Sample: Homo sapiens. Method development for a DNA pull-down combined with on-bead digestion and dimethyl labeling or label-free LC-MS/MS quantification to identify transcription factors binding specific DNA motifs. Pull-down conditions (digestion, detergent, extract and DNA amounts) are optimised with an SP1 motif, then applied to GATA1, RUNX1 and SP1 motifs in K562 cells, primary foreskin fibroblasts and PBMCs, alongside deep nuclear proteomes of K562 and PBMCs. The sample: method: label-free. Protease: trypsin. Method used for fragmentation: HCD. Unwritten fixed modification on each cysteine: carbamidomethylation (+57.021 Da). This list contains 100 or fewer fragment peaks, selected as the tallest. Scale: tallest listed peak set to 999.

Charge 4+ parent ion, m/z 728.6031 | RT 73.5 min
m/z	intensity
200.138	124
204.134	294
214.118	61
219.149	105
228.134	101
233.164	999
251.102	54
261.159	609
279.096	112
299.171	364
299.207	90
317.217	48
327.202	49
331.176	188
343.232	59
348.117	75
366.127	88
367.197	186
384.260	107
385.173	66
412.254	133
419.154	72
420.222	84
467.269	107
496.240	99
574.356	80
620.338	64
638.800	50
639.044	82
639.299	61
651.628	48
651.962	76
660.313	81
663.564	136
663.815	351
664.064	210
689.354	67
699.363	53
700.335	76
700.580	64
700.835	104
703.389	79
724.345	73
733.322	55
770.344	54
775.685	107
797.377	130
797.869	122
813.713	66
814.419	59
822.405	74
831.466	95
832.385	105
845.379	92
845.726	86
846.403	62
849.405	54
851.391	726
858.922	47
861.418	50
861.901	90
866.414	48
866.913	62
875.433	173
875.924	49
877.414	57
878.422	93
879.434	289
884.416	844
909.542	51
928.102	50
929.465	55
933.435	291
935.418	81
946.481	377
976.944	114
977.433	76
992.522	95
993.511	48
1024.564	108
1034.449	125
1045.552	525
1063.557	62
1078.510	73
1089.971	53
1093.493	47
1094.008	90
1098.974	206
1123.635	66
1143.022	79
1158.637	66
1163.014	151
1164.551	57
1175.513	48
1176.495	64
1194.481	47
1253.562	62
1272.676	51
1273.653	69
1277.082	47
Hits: no peptide assigned
Observed mass: 2910.383 Da